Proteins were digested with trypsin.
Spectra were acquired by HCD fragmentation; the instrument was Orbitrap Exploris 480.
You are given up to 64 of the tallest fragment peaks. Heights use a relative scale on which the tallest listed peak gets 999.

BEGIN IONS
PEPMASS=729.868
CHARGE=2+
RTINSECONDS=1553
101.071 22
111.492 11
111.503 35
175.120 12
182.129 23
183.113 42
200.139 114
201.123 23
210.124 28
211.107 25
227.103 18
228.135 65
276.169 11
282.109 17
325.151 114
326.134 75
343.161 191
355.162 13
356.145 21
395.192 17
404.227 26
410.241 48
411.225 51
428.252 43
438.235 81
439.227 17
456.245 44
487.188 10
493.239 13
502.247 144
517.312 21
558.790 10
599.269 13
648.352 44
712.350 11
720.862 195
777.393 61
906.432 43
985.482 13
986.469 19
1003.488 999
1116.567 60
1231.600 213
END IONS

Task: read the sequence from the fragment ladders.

Neutral precursor mass: 1457.721 Da, from m/z 729.868 at charge 2+.

From a start of water plus a proton (19.018), the y ions read from the C-terminal end:
y1 175.120: +156.102 = R
y2 276.169: +101.049 = T
y3 404.227: +128.058 = Q
y4 517.312: +113.085 = L/I
y5 648.352: +131.040 = M
y6 777.393: +129.041 = E
y7 906.432: +129.039 = E
y8 1003.488: +97.056 = P
y9 1116.567: +113.079 = L/I
y10 1231.600: +115.033 = D
Subtract the last y ion from the whole peptide (MH+): 227.13 = possibly A + R, or L/I + N, or Q + V (order not shown)

b ions read from the N-terminal end; the starting point is a proton (1.007):
b2 228.135: +227.128 = possibly A + R, or L/I + N, or Q + V (order not shown)
b3 343.161: +115.026 = D
b4 456.245: +113.084 = L/I

Together the steps give (227.128 Da)DLPEEMLQTR, with each open stretch written as its mass. L stands for leucine or isoleucine, which have the same mass.

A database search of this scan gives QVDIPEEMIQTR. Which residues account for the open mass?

227.128: QV, 227.127 by calculation
The peptide's calculated mass is 1457.718 Da.

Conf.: 99%
Matched peaks: 175.120 y1, 276.169 y2, 404.227 y3, 517.312 y4, 648.352 y5, 777.393 y6, 906.432 y7, 1003.488 y8, 502.247 y8²⁺, 1116.567 y9, 558.790 y9²⁺, 1231.600 y10, 228.135 b2, 343.161 b3, 456.245 b4, 985.482 y8-H2O, 986.469 y8-NH3, 493.239 y8-H2O²⁺, 210.124 b2-H2O, 211.107 b2-NH3, 325.151 b3-H2O, 326.134 b3-NH3, 438.235 b4-H2O, 101.071 a1, 200.139 a2, 428.252 a4, 720.862 p-H2O²⁺, 227.103 int. PE, 356.145 int. PEE, 487.188 int. PEEM